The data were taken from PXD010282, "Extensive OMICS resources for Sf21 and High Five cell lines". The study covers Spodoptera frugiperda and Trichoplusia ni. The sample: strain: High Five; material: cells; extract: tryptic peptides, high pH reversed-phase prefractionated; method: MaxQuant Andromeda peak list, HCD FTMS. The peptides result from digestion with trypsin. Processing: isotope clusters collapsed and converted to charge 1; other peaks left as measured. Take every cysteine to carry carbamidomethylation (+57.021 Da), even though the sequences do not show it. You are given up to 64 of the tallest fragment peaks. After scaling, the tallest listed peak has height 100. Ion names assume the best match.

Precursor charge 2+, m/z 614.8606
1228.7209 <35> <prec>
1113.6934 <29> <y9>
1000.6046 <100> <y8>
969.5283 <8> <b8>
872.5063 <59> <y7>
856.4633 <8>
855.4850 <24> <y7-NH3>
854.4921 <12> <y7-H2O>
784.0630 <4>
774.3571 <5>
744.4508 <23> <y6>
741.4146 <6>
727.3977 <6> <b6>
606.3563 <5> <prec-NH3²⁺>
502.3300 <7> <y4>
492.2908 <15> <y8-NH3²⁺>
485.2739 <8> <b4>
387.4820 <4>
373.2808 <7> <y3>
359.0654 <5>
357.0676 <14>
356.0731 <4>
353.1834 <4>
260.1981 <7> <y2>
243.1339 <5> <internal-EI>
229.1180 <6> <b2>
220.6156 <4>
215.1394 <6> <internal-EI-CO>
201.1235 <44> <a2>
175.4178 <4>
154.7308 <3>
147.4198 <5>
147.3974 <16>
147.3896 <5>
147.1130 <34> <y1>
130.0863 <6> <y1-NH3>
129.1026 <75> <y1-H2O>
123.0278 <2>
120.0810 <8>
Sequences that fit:
1) DIKQEIELLK [near certain]
Molecular formula: C55H97N13O18
Theoretical neutral mass: 1227.7075 Da
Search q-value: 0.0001
Observed mass: 1227.707 Da
Order not fixed by the main ion series: E5-I6